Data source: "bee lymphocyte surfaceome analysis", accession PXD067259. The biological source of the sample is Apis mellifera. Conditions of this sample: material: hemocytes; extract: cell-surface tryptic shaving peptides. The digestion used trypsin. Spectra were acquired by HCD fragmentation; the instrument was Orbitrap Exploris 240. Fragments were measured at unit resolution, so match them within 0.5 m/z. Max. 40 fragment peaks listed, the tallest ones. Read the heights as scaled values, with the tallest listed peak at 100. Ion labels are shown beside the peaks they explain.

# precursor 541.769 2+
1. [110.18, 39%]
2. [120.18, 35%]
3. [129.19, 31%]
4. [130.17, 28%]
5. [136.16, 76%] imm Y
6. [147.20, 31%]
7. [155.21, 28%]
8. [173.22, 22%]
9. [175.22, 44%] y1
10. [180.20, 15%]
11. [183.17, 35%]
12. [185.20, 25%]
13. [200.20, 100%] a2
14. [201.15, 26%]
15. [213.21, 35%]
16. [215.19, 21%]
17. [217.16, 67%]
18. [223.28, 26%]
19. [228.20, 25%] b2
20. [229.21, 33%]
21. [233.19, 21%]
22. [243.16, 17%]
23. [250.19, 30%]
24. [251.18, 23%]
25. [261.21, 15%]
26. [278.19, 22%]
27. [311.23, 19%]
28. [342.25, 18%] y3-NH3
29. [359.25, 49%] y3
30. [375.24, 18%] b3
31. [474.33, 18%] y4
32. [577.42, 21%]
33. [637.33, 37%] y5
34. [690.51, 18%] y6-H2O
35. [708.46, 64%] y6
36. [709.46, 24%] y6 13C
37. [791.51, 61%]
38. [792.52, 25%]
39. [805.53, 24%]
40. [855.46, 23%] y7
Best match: NLM(ox)AYDLAR (99%)
Modifications: oxidation on M3; Calculated mass: 1081.5226 Da; Explained intensity: 40%; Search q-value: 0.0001; Observed mass: 1081.523 Da; Order not fixed by the main ion series: N1-L2, L7-A8